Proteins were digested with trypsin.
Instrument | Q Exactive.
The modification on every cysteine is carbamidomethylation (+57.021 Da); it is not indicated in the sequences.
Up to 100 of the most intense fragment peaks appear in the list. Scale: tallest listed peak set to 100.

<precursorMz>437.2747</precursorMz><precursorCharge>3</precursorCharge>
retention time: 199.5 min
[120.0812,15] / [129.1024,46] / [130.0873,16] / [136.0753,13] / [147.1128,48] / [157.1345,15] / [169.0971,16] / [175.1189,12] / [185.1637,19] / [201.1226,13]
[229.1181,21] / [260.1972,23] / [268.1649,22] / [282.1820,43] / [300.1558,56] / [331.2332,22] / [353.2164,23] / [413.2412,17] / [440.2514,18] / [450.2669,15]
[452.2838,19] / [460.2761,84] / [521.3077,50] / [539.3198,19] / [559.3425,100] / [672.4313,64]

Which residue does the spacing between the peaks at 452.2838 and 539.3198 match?
Difference 87.0360, in line with serine (S) (residue mass 87.0320).

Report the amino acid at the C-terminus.
Lysine, written K.

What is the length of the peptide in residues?
Length: 13 residues.

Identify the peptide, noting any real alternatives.
VPALASVIVEALK, very strong, 99%

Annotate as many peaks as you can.
129.1024 y1-18, 130.0873 y1-17, 147.1128 y1, 169.0971 int. PA, 201.1226 int. VE-28, 229.1181 int. VE, 260.1972 y2, 268.1649 b3, 282.1820 int. PAL, 300.1558 int. VEA, 331.2332 y3, 353.2164 int. PALA, 413.2412 int. IVEA, 440.2514 int. PALAS, 452.2838 b5, 460.2761 y4, 521.3077 b6-18, 539.3198 b6, 559.3425 y5, 672.4313 y6

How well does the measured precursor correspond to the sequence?
The mass error is +0.4 ppm, as the calculated m/z is 437.2745.

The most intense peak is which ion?
That's y5 at m/z 559.3425, in other words the last 5 residues (VEALK), charge 1+.